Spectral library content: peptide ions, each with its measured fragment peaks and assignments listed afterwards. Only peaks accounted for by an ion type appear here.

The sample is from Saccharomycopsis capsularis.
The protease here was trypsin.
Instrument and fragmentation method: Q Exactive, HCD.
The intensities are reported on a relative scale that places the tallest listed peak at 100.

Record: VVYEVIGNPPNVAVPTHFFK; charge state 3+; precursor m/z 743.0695
110.071 30 immonium H
120.081 22 immonium F
129.102 18 y1-H2O
130.086 10 y1-NH3
136.075 87 immonium Y
147.112 16 y1
171.149 100 a2
172.071 7 GN internal
185.164 13 VI-CO internal
195.112 6 PP internal
199.143 59 b2
201.122 15 EV-CO internal
212.102 20 NP internal
213.159 11 VI internal
229.116 12 EV internal
235.143 11 VY-CO internal
263.138 10 VY internal
265.117 26 YE-CO internal
285.156 11 IGN internal
293.112 83 YE internal
294.179 15 y2
309.154 26 NPP internal
311.170 12 PNV internal
336.166 8 PTH internal
362.206 17 b3
388.705 9 y6++
392.180 49 VYE internal
408.222 20 PPNV internal
441.249 17 y3
463.254 13 a4
479.260 16 PPNVA internal
483.232 10 PTHF internal
491.248 37 b4
578.322 22 PPNVAV internal
590.314 9 b5
628.838 10 y11++
668.858 8 y12-NH3++
677.367 97 y12++
758.393 6 y6-H2O
776.407 76 y6
875.467 14 y7
946.512 23 y8
1045.579 7 y9
1159.605 6 y10
1256.674 11 y11
Assignment confidence: very high

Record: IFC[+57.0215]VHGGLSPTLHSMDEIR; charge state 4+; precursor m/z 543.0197
102.055 6 immonium E
110.071 100 immonium H
120.080 69 immonium F
143.117 8 GL-CO internal
171.112 7 GL internal
173.128 9 LS-CO internal
175.118 20 y1
181.096 5 PT-H2O internal
183.113 5 LS-H2O internal
195.087 8 HG internal
199.107 5 PT internal
201.122 8 LS internal
228.133 5 GGL internal
233.164 23 a2
237.134 8 VH internal
251.149 6 LH internal
286.139 5 SPT internal
288.202 34 y2
308.104 14 FC[+57.0215] internal
397.166 6 C[+57.0215]VH internal
417.245 17 y3
435.199 9 y7-H2O++
444.205 17 y7++
550.602 7 y15+++
550.937 12 y15+++ iso1
599.794 5 y10++
636.968 5 y17+++
643.306 6 y11++
663.315 10 y5
750.342 35 y6
756.867 8 y14++
887.396 22 y7
1000.478 5 y8
Assignment confidence: very high

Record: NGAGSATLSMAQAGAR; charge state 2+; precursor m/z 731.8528
101.071 10 immonium Q
129.065 9 GA internal
144.076 9 a2
155.045 4 b2-NH3
172.071 55 b2
175.119 21 y1
186.087 5 GAG internal
200.102 5 AQ internal
215.113 9 a3
225.097 9 b3-H2O
226.081 35 b3-NH3
243.108 45 b3
283.102 5 b4-NH3
300.128 8 b4
303.176 13 y3
370.135 12 b5-NH3
374.213 15 y4
441.173 4 b6-NH3
485.239 5 y5-NH3
502.270 13 y5
541.233 6 b7-H2O
542.213 6 b7-NH3
573.307 29 y6
704.347 26 y7
791.379 100 y8
886.446 5 y9-H2O
904.462 43 y9
1005.510 52 y10
1076.544 26 y11
1163.567 6 y12
1220.596 34 y13
Assignment confidence: very high

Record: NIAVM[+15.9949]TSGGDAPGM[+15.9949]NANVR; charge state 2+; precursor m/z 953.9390
143.117 6 AV-CO internal
171.113 10 AV internal
175.119 19 y1
200.139 53 a2
211.108 5 b2-NH3
228.134 100 b2
231.078 4 M[+15.9949]T-H2O internal
249.090 11 M[+15.9949]T internal
271.175 6 a3
274.187 8 y2
281.160 6 b3-H2O
282.145 8 b3-NH3
299.171 79 b3
318.147 16 AVM[+15.9949] internal
388.230 10 y3
398.240 17 b4
459.270 5 y4
528.247 4 b5-NH3
573.308 11 y5
777.360 7 y7
810.420 41 y8-CH4SO
857.403 4 y8-NH3
874.414 47 y8
945.446 15 y9
1117.493 4 y11
1174.507 11 y12
1261.539 11 y13
1362.580 8 y14
Assignment confidence: very high

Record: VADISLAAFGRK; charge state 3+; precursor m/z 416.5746
112.087 8 immonium R-NH3
120.081 100 immonium F
129.102 18 y1-H2O
130.086 12 y1-NH3
143.118 70 a2
147.112 14 y1
171.112 31 b2
254.152 6 y4++
272.159 12 SLA internal
286.138 11 b3
298.138 22 DIS-H2O internal
316.150 14 DIS internal
325.191 12 y6++
360.234 16 y3
387.187 11 ADIS internal
425.250 15 y8++
507.302 25 y4
539.302 7 y10++
578.339 49 y5
632.349 7 y6-NH3
649.376 71 y6
762.459 20 y7
849.491 45 y8
Assignment confidence: very high